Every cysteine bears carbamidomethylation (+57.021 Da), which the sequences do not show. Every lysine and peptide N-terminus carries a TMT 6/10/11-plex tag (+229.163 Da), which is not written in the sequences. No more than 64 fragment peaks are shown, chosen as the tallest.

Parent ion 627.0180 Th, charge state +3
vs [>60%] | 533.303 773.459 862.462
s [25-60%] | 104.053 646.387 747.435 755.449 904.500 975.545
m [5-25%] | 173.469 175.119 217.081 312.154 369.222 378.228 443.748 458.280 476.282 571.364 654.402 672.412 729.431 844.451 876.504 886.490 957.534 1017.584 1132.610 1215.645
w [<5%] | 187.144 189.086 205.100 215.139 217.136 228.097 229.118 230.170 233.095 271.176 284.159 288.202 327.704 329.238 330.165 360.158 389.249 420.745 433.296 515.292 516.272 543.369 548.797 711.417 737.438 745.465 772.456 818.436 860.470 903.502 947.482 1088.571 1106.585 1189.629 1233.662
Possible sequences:
1. VELTTMLDTLGSTLR - secure, 99%
PTMs: only the fixed ones
Share of listed intensity explained: 90%
Backbone bonds with an ion: 14 of 14
Protein: Phosphatidylserine decarboxylase proenzyme 2 (PSD2, G0SDP0)
Organism: Chaetomium thermophilum
Identified fragments:
mz,ion
175.119,y(1)
288.202,y(2)
389.249,y(3)
476.282,y(4)
533.303,y(5)
646.387,y(6)
747.435,y(7)
862.462,y(8)
975.545,y(9)
1106.585,y(10)
329.238,b(1)
458.280,b(2)
571.364,b(3)
672.412,b(4)
773.459,b(5)
904.500,b(6)
1017.584,b(7)
1132.610,b(8)
1233.662,b(9)
271.176,y(2)-NH3
515.292,y(5)-H2O
516.272,y(5)-NH3
729.431,y(7)-H2O
844.451,y(8)-H2O
957.534,y(9)-H2O
1088.571,y(10)-H2O
1189.629,y(11)-H2O
654.402,b(4)-H2O
755.449,b(5)-H2O
886.490,b(6)-H2O
1215.645,b(9)-H2O
543.369,a(3)
745.465,a(5)
876.504,a(6)
187.144,LT-CO internal
189.086,ST internal
205.100,TM-CO internal
215.139,LT internal
217.081,DT internal
229.118,LD internal
233.095,TM internal
312.154,LDT-H2O internal
330.165,LDT internal
360.158,MLD internal
104.053,imm M
230.170,whole tag

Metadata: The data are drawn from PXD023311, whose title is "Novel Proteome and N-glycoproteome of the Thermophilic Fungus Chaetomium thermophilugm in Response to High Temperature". Source species: Thermochaetoides thermophila. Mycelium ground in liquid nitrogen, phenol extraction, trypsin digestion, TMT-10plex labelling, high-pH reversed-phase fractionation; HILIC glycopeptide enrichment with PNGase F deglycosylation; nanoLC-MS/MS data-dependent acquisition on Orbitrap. Recorded for this sample: strain: CGMCC 3.17990; material: mycelium; medium: CCM medium; time: 3 days growth; temperature: 30, 50 and 55 °C mixed in one TMT set; fraction: 2. The protease here was trypsin. Fragmentation was carried out by HCD, with Q Exactive Plus as the instrument.